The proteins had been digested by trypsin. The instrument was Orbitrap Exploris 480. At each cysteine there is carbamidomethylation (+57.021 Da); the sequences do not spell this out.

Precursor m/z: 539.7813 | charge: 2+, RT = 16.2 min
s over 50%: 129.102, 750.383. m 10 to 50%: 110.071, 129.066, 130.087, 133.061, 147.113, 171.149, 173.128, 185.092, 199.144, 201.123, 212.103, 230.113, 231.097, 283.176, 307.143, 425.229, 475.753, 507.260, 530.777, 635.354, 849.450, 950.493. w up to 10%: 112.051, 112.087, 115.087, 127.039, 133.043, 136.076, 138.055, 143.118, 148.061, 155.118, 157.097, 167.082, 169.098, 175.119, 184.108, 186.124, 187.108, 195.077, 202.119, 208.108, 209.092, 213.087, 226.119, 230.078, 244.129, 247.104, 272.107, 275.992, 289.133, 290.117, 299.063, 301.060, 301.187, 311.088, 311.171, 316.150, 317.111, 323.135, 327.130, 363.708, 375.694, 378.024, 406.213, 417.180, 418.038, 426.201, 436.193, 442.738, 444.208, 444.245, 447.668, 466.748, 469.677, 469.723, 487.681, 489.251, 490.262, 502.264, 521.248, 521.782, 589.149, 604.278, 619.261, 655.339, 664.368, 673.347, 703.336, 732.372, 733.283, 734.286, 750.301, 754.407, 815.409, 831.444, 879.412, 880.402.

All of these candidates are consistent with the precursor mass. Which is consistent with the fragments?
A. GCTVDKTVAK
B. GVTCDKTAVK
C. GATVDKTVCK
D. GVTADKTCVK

C, which is GATVDKTVCK. Matched ions (b and y): 1 for A, 2 for B, 15 for C and 9 for D.

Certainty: 99%
Matched peaks: 129.066 -> b(2)+, 129.102 -> y(1)-H2O+, 130.087 -> y(1)-NH3+, 133.043 -> imm(C(cam)), 147.113 -> y(1)+, 173.128 -> internal TV-CO, 201.123 -> internal TV, 202.119 -> a(3)+, 212.103 -> b(3)-H2O+, 230.113 -> b(3)+, 244.129 -> internal DK, 289.133 -> y(2)-H2O+, 290.117 -> y(2)-NH3+, 307.143 -> y(2)+, 311.171 -> b(4)-H2O+, 316.150 -> internal TVD, 375.694 -> y(6)++, 406.213 -> y(3)+, 425.229 -> y(7)++, 426.201 -> b(5)-H2O+, 444.208 -> b(5)+, 444.245 -> internal TVDK, 466.748 -> y(8)-H2O++, 475.753 -> y(8)++, 489.251 -> y(4)-H2O+, 502.264 -> y(9)-H2O++, 507.260 -> y(4)+, 530.777 -> p-H2O++, 635.354 -> y(5)+, 655.339 -> b(7)-H2O+, 673.347 -> b(7)+, 732.372 -> y(6)-H2O+, 750.383 -> y(6)+, 754.407 -> b(8)-H2O+, 831.444 -> y(7)-H2O+, 849.450 -> y(7)+, 950.493 -> y(8)+